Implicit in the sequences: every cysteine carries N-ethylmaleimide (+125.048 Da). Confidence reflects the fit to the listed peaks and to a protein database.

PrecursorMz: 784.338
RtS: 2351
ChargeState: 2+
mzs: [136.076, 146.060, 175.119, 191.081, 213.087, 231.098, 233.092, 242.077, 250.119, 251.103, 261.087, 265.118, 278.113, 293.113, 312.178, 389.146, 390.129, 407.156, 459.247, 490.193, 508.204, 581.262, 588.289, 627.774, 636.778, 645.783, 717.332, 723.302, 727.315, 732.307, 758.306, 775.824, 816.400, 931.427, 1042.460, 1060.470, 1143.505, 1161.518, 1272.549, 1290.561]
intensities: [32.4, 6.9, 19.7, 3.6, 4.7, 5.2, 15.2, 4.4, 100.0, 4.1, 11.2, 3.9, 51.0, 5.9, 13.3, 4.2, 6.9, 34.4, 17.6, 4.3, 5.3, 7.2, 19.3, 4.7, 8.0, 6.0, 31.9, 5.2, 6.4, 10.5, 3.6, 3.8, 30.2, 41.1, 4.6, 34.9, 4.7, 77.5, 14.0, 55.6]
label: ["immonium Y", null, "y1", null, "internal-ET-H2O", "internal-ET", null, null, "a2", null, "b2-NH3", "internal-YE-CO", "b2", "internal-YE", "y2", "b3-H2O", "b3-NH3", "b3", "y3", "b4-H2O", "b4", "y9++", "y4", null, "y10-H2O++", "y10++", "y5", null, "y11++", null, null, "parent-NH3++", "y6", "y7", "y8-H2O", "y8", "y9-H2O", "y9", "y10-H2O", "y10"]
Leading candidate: NYETEDVEEFHR [high, 99%]
Formula: C67H94N18O26
Calculated mass: 1566.6587 Da
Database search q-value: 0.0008
Specificity: one end was not made by the enzyme
Residues whose order the peaks leave open: none

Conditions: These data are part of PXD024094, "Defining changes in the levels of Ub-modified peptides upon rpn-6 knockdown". Sample origin: Caenorhabditis elegans. Study of how proteasome loss changes ubiquitinated peptides in young adult Caenorhabditis elegans. Day-5 adult worms were fed control vector RNAi or rpn-6 RNAi, and diGly-modified peptides were enriched and quantified label-free. Proteins were proteolysed with trypsin. The instrument in this experiment was Q Exactive HF; ions were fragmented by HCD.